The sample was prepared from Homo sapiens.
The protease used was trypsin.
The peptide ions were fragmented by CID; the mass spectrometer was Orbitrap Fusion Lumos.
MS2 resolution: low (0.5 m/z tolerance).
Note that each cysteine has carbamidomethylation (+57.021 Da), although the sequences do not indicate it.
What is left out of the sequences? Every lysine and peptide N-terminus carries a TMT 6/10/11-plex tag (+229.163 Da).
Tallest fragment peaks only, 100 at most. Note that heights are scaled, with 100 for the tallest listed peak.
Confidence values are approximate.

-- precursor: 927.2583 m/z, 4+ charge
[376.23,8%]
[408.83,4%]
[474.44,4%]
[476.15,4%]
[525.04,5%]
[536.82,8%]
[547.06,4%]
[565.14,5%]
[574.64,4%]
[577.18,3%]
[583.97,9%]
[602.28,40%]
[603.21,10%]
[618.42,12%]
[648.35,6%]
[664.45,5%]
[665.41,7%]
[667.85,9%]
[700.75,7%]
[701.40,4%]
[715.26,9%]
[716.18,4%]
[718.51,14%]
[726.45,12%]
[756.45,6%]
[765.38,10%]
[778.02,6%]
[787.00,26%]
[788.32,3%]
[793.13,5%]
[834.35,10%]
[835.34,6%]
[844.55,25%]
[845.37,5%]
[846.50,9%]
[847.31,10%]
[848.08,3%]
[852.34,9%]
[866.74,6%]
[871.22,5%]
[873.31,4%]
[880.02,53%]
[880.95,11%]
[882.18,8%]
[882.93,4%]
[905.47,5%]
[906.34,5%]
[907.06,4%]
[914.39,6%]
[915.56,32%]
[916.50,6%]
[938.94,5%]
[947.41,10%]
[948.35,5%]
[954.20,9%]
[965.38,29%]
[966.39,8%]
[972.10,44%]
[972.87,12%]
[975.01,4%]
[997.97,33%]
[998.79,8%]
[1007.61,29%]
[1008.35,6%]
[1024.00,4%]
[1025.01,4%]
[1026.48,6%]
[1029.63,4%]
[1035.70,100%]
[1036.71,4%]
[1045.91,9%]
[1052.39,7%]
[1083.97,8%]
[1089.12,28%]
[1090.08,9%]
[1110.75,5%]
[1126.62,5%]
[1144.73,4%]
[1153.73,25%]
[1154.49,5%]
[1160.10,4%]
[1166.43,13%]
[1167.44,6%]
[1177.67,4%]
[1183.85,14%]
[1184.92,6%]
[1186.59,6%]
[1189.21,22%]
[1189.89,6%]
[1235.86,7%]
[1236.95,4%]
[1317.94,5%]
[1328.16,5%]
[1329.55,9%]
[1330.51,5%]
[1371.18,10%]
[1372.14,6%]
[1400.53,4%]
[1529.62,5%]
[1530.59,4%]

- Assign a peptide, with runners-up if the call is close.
  VFTSSTISGGYAEYALAADHTVYKLPEK - very high

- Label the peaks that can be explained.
  y1 at 376.23; y3 at 602.28; y4 at 715.26; y6++ at 618.42; y7++ at 667.85; y8++ at 718.51; y10++ at 844.55; y11++ at 880.02; y12++ at 915.56; y13++ at 972.10; y14++ at 1007.61; y15++ at 1089.12; y15+++ at 726.45; y16++ at 1153.73; y17++ at 1189.21; y21++ at 1371.18; b2 at 476.15; b3 at 577.18; b4 at 664.45; b6 at 852.34; b7 at 965.38; b8 at 1052.39; b10 at 1166.43; b11 at 1329.55; b12 at 1400.53; b13 at 1529.62; b13++ at 765.38; b21++ at 1186.59; b24+++ at 997.97; b25+++ at 1035.70; b6-H2O at 834.35; b7-H2O at 947.41; y9++ or y17-H2O+++ at 787.00; b14++ or y18+++ at 847.31; y3 isotope at 603.21; y4 isotope at 716.18; b6-H2O isotope at 835.34; b7-H2O isotope at 948.35; b7 isotope at 966.39; b10 isotope at 1167.44; b11 isotope at 1330.51; b13 isotope at 1530.59

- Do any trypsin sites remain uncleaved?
  The peptide has 1, after K24.

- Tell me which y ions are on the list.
  y1, y3, y4, y6, y7, y8, y10, y11, y12, y13, y14, y15, y16, y17 and y21.

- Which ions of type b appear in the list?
  b2, b3, b4, b6, b7, b8, b10, b11, b12, b13, b21, b24 and b25.

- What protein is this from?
  Quinone oxidoreductase (CRYZ, Q08257), residues 93 to 120.